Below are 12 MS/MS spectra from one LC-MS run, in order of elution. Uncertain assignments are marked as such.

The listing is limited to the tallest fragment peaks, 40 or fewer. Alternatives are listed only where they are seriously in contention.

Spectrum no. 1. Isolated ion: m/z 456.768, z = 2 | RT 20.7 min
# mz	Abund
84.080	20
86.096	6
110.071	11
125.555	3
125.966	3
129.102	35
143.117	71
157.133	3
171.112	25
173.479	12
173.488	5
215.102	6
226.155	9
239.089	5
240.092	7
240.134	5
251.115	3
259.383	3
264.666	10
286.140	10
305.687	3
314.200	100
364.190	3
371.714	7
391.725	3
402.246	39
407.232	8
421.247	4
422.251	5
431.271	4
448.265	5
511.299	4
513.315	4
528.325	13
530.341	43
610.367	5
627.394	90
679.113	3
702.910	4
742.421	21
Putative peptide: none found
Neutral mass: 911.521 Da

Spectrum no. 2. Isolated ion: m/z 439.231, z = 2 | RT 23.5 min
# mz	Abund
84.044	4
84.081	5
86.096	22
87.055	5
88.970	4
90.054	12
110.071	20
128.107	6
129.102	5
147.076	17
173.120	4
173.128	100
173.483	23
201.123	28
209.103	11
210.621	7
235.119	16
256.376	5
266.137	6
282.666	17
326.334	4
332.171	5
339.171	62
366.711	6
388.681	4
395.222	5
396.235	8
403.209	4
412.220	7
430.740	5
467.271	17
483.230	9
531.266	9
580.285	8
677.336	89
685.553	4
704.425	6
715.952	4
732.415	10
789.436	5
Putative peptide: SLPPHAQGA, probability 0.95
Calculated monoisotopic mass: 876.4454 Da; From protein: TOX high mobility group box family member 2 (TOX2, Q96NM4); Neutral mass: 876.447 Da
Fragment ions:
84.04 imm(Q-17)
86.10 imm(L/I)
90.05 y1
110.07 imm(H)
147.08 y2
173.13 a2
201.12 b2
209.10 HA internal
235.12 PH internal
332.17 PPH internal
339.17 y7^2+
403.21 PPHA internal
483.23 y5
531.27 PPHAQ internal
580.29 y6
677.34 y7

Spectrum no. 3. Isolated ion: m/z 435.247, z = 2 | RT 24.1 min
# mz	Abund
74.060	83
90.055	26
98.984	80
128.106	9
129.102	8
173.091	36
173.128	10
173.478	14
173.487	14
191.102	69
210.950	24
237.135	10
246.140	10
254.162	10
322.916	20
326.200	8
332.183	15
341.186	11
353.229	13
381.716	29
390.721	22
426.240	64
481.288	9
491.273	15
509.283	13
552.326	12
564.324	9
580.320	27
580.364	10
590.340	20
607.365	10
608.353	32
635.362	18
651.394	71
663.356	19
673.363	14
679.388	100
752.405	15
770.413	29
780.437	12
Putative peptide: VPRGPTATA, probability 0.95
Calculated monoisotopic mass: 868.4767 Da; From protein: Heat shock protein beta-8 (HSPB8, Q9UJY1); Neutral mass: 868.479 Da
Fragment ions:
74.06 imm(T)
90.06 y1
173.09 y2-18
191.10 y2
254.16 PR internal
353.23 b3
381.72 b8-18^2+
390.72 b8^2+
426.24 prec-18^2+
509.28 PRGPT internal
580.32 PRGPTA internal
590.34 b6-18
608.35 b6
651.39 a7
673.36 y7
679.39 b7
752.41 y8-18
770.41 y8
780.44 b8

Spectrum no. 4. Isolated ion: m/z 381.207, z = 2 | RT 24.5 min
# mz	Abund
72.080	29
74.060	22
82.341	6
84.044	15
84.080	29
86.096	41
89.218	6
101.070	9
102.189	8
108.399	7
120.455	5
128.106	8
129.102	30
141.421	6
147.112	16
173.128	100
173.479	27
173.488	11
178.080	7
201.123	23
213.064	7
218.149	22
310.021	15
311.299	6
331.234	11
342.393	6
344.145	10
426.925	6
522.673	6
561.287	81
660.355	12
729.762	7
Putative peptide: no reliable match
Neutral mass: 760.399 Da

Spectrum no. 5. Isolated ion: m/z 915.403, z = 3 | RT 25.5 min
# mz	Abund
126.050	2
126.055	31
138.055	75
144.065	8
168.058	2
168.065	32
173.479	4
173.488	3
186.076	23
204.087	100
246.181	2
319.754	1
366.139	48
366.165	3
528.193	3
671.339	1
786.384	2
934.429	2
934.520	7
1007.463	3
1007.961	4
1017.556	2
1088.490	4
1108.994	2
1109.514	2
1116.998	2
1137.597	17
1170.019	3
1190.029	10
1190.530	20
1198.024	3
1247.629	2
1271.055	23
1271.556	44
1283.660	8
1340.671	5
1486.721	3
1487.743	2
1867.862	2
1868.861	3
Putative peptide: not identified
Neutral mass: 2743.187 Da

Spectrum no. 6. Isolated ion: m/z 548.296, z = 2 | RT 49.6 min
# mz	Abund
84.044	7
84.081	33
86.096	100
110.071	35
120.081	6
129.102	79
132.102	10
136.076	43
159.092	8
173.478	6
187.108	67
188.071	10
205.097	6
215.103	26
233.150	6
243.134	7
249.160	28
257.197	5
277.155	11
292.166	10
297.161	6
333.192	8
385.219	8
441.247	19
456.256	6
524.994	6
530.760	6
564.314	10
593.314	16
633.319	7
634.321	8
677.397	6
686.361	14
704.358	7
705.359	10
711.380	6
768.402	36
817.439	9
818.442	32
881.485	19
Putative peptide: DVIGSYKKW, probability 0.90
Calculated monoisotopic mass: 1094.5760 Da; From protein: Necdin (NDN, Q99608); Neutral mass: 1094.577 Da
Fragment ions:
84.08 imm(K-17)
86.10 imm(L/I)
136.08 imm(Y)
159.09 imm(W)
187.11 a2
205.10 y1
215.10 b2
257.20 KK internal
292.17 YK internal
333.19 y2
441.25 y7^2+
711.38 y5
768.40 y6
881.49 y7

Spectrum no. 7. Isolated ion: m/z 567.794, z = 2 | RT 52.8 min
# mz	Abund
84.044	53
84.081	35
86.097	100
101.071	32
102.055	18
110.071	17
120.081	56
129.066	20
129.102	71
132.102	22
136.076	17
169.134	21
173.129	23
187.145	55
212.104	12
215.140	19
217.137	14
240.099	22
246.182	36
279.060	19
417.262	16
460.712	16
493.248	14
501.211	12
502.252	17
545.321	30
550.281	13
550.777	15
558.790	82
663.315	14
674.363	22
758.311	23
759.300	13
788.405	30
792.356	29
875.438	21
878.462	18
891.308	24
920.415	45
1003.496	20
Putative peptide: QQFDQEIKV, probability 0.75
Neutral mass: 1133.573 Da
Fragment ions:
84.04 imm(E-18)
84.08 imm(K-17)
86.10 imm(L/I)
101.07 a1
102.06 imm(E)
120.08 imm(F)
240.10 b2-17
246.18 y2
501.21 b4-18
558.79 prec-18^2+
758.31 b6-18
759.30 b6-17
878.46 y7

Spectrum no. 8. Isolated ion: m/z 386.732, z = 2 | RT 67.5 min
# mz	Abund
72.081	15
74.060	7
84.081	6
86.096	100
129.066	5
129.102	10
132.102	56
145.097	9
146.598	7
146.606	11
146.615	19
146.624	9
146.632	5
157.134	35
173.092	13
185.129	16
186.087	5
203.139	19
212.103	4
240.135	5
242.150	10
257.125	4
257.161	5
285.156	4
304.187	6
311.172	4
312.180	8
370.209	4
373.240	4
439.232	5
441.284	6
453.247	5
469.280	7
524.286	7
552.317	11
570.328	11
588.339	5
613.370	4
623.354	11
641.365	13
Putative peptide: ALGAGVTAL, probability 0.80; alternatively ALGNLTAL, probability 0.10; alternatively AANIVTAI, probability 0.05
More than one sequence is compatible with the scan.
Neutral mass: 771.449 Da
Fragment ions, assuming the first:
72.08 imm(V)
74.06 imm(T)
86.10 imm(L/I)
129.07 GA internal
132.10 y1
145.10 TA-28 internal
157.13 a2
173.09 TA internal
185.13 b2
186.09 GAG internal
203.14 y2
242.15 b3
285.16 GAGV internal
304.19 y3
370.21 b5
441.28 a6
469.28 b6
552.32 b7-18
570.33 b7
588.34 y7
613.37 a8
623.35 b8-18
641.37 b8

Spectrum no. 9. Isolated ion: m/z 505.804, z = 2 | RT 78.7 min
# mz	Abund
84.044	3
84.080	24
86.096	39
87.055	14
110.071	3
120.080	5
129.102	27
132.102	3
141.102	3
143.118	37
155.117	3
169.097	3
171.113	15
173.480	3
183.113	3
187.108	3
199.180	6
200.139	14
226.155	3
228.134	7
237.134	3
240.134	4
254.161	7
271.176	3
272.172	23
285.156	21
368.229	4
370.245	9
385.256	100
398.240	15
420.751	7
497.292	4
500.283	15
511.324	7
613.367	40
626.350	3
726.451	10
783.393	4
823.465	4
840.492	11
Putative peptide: VANILDPRI, probability 0.98
Calculated monoisotopic mass: 1009.5920 Da; From protein: Vacuolar protein sorting-associated protein 53 homolog (VPS53, Q5VIR6); Neutral mass: 1009.593 Da
Fragment ions:
86.10 imm(L/I)
87.06 imm(N)
132.10 y1
143.12 a2
171.11 b2
200.14 NI-28 internal
228.13 NI internal
254.16 PR internal
271.18 y2-17
285.16 b3
368.23 y3-17
370.25 a4
385.26 y3
398.24 b4
420.75 y7^2+
497.29 prec-17^2+
500.28 y4
511.32 b5
613.37 y5
626.35 b6
726.45 y6
823.47 y7-17
840.49 y7

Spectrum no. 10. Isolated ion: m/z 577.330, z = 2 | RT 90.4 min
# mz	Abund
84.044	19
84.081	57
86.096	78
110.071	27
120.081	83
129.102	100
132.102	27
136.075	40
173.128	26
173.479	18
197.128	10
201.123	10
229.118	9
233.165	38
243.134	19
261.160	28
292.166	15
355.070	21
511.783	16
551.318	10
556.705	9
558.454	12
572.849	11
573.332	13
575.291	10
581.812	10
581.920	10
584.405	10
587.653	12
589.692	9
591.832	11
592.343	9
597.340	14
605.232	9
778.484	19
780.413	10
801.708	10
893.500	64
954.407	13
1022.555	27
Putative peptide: FLYKIIDEL, probability 0.75
Neutral mass: 1152.645 Da
Fragment ions:
84.04 imm(E-18)
84.08 imm(K-17)
86.10 imm(L/I)
120.08 imm(F)
132.10 y1
136.08 imm(Y)
201.12 ID-28 internal
229.12 ID internal
233.17 a2
243.13 y2-18
261.16 b2
292.17 YK internal
511.78 b8^2+
778.48 b6
893.50 b7
1022.56 b8

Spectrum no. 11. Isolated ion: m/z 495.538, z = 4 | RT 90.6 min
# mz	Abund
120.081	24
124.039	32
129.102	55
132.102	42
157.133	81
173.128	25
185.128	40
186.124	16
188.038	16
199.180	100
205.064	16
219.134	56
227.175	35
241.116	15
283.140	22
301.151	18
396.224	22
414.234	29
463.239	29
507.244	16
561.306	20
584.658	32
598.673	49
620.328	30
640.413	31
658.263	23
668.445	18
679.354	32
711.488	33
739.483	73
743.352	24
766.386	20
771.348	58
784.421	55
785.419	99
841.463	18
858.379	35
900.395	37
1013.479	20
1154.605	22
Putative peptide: unidentified
Neutral mass: 1978.123 Da

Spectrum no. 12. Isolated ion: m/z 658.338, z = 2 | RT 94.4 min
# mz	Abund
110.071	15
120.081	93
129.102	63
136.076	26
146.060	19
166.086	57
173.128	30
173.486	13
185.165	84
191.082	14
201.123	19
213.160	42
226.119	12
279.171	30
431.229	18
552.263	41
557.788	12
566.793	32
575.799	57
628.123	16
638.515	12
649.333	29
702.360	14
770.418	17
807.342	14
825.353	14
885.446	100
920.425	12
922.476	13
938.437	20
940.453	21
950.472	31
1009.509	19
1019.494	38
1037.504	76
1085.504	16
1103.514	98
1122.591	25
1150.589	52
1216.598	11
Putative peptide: no reliable match
Neutral mass: 1314.661 Da

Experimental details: The origin of the sample is Homo sapiens. Sample conditions: run type: fraction series; strain: SK-N-MC expressing HLA-A*02:01; material: cells; health: Ewing sarcoma; treatment: interferon gamma; dose: 100 IU/mL; time: 24 h; extract: HLA class I peptides (bb7.2 immunoprecipitation); fraction: 8. There was no protease digestion in this experiment. MS/MS on Orbitrap Fusion, fragmentation by HCD.